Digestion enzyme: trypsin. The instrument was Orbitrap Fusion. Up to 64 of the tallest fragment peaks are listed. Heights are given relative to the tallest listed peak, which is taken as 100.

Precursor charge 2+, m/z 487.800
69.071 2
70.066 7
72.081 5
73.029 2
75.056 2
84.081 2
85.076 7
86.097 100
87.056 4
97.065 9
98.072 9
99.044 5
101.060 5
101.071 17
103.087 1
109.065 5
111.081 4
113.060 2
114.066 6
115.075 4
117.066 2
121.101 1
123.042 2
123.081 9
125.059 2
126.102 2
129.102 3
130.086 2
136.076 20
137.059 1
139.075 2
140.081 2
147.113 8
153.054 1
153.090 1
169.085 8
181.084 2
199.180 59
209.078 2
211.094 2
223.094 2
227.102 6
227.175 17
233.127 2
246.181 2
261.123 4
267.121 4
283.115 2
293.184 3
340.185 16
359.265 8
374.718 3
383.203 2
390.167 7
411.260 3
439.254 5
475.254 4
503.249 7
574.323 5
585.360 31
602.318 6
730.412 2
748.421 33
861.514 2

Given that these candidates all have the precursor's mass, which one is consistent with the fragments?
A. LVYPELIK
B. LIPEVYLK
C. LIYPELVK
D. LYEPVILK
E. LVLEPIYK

C fits best. Count the b and y ions that match: 3 for A, 5 for B, 9 for C, 4 for D and 2 for E.

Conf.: 0.99
Assignments: y1 147.113, y2 246.181, y3 359.265, y5 585.360, y5²⁺ 293.184, y6 748.421, y6²⁺ 374.718, y7 861.514, b2 227.175, y1-H2O 129.102, y1-NH3 130.086, y6-H2O 730.412, a2 199.180, int. PE 227.102, int. YP-CO 233.127, int. YP 261.123, int. PEL 340.185, int. YPE 390.167, int. PELV 439.254, int. IYPE 503.249, imm(P) 70.066, imm(V) 72.081, imm(K-NH3) 84.081, imm(L/I) 86.097, imm(Y) 136.076